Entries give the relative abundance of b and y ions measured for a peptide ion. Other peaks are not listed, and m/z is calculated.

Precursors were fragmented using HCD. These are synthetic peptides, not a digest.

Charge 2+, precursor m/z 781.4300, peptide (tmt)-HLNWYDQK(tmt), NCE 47
[367.229, 10000] b1+
[376.276, 2400] y1+
[480.313, 3000] b2+
[504.334, 3301] y2+
[594.356, 2700] b3+
[598.319, 100] y7++
[619.361, 800] y3+
[780.435, 400] b4+
[782.425, 600] y4+
[968.504, 200] y5+
[1058.526, 200] b6+

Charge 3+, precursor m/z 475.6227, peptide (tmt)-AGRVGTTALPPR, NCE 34
[175.119, 3401] y1+
[185.116, 400] y3++
[241.658, 100] y4++
[257.669, 1400] b3++
[272.172, 300] y2+
[301.207, 300] b1+
[307.203, 100] b4++
[335.714, 200] b5++
[358.229, 200] b2+
[369.224, 3899] y3+
[378.224, 100] y7++
[386.237, 200] b6++
[406.735, 100] y8++
[436.761, 700] b7++
[472.280, 5601] b8++
[482.309, 1600] y4+
[528.822, 10000] b9++
[553.346, 1899] y5+
[562.830, 300] y11++
[577.348, 1000] b10++
[625.875, 700] b11++
[654.393, 1200] y6+
[755.441, 400] y7+
[812.462, 500] y8+
[872.515, 100] b7+
[911.531, 400] y9+
[943.552, 200] b8+
[1056.636, 300] b9+

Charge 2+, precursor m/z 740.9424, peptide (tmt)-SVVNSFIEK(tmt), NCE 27
[317.202, 5498] b1+
[376.276, 10000] y1+
[416.271, 7402] b2+
[505.318, 5000] y2+
[515.339, 8701] b3+
[618.402, 2700] y3+
[629.382, 3201] b4+
[716.414, 3601] b5+
[765.471, 3601] y4+
[852.503, 3799] y5+
[863.482, 3501] b6+
[966.546, 6802] y6+
[976.567, 4199] b7+
[1065.614, 6299] y7+
[1105.609, 6699] b8+
[1164.683, 1899] y8+

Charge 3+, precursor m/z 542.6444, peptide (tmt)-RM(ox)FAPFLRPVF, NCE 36
[166.086, 3789] y1+
[193.639, 2727] b1++
[265.155, 303] y2+
[267.157, 1515] b2++
[340.691, 1364] b3++
[362.207, 4092] y3+
[376.210, 1818] b4++
[386.271, 757] b1+
[438.261, 3484] y7++
[498.270, 2273] b6++
[518.309, 1061] y4+
[554.812, 757] b7++
[631.393, 4092] y5+
[778.461, 4243] y6+
[875.514, 10000] y7+
[946.551, 1212] y8+
[1093.619, 1212] y9+

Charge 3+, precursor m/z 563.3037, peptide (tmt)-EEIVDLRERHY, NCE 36
[182.081, 500] y1+
[319.140, 700] y2+
[359.213, 700] b1+
[437.238, 10000] y6++
[475.241, 300] y3+
[488.255, 2600] b2+
[542.814, 200] b7++
[600.828, 200] y9++
[601.339, 2300] b3+
[604.284, 500] y4+
[607.335, 300] b8++
[665.349, 200] y10++
[685.385, 700] b9++
[700.408, 800] b4+
[815.435, 6802] b5+
[873.469, 100] y6+

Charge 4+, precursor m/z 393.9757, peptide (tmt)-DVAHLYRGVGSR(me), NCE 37
[189.135, 1700] y1+
[276.167, 300] y2+
[323.193, 500] y6++
[326.684, 1500] b4++
[333.188, 1899] y3+
[345.197, 8901] b1+
[353.533, 1801] y9+++
[362.208, 100] b7+++
[377.212, 100] y10+++
[383.226, 300] b5++
[404.725, 4299] y7++
[432.257, 500] y4+
[433.245, 600] b10+++
[444.266, 7202] b2+
[461.267, 10000] y8++
[489.278, 2700] y5+
[515.303, 6802] b3+
[529.796, 2900] y9++
[565.315, 900] y10++
[571.319, 100] b8++
[614.849, 200] y11++
[652.362, 500] b4+

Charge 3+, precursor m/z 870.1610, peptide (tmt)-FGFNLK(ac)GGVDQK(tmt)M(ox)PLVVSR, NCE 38
[175.119, 9199] y1+
[262.151, 4700] y2+
[361.219, 5498] y3+
[377.239, 8101] b1+
[434.260, 4500] b2+
[460.288, 2500] y4+
[489.784, 1600] b6++
[518.295, 800] b7++
[546.806, 900] b8++
[573.372, 500] y5+
[581.328, 5400] b3+
[587.863, 500] y8++
[651.892, 6001] y9++
[670.425, 9800] y6+
[695.371, 10000] b4+
[709.405, 600] y10++
[808.456, 7300] b5+
[815.961, 700] y13++
[817.460, 1000] y7+
[896.512, 6899] b12++
[901.014, 500] y14++
[970.029, 1600] b13++
[978.561, 6099] b6+
[1035.583, 2200] b7+
[1092.604, 5298] b8+
[1116.622, 1300] y18++
[1191.672, 2200] b9+
[1217.682, 800] b18++
[1306.699, 8799] b10+

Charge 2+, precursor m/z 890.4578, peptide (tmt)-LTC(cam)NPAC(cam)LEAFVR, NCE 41
[175.119, 9302] y1+
[274.187, 1400] y2+
[343.254, 7700] b1+
[421.256, 1200] y3+
[444.302, 3401] b2+
[492.293, 6201] y4+
[604.333, 2900] b3+
[718.376, 10000] b4+
[734.420, 1000] y6+
[815.428, 1300] b5+
[886.465, 3601] b6+
[894.450, 1200] y7+
[965.487, 900] y8+
[1046.496, 1899] b7+
[1062.540, 4700] y9+
[1176.583, 1100] y10+
[1288.623, 800] b9+
[1336.614, 1200] y11+
[1359.660, 400] b10+
[1437.661, 1500] y12+

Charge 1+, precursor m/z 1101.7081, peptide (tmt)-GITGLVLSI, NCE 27
[287.192, 200] b1+
[400.276, 1500] b2+
[501.323, 1500] b3+
[558.345, 1300] b4+
[671.429, 5698] b5+
[702.440, 200] y7+
[770.497, 10000] b6+
[883.581, 8599] b7+
[970.613, 4199] b8+

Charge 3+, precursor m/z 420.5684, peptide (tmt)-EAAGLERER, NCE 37
[175.119, 5698] y1+
[230.635, 1500] y3++
[295.156, 300] y4++
[304.162, 1500] y2+
[359.213, 3201] b1+
[380.209, 600] y6++
[415.728, 700] y7++
[430.250, 6401] b2+
[451.246, 3201] y8++
[460.263, 400] y3+
[478.772, 800] b7++
[501.287, 3799] b3+
[558.308, 10000] b4+
[589.305, 300] y4+
[671.393, 1400] b5+
[759.411, 800] y6+
[800.435, 700] b6+
[830.448, 600] y7+
[901.485, 700] y8+

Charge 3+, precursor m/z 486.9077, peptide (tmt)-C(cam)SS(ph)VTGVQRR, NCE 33
[175.119, 10000] y1+
[230.143, 700] y3++
[279.677, 1500] y4++
[308.188, 3501] y5++
[358.712, 4199] y6++
[390.201, 2300] b1+
[408.246, 7598] y7++
[459.279, 2800] y3+
[477.233, 1000] b2+
[615.369, 1899] y5+

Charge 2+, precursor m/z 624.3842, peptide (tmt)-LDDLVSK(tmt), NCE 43
[343.254, 1899] b1+
[376.276, 2900] y1+
[458.281, 3501] b2+
[463.308, 4800] y2+
[562.376, 1700] y3+
[573.308, 10000] b3+
[675.460, 2000] y4+
[686.392, 3101] b4+
[785.461, 1700] b5+
[790.487, 900] y5+
[872.493, 400] b6+
[905.514, 700] y6+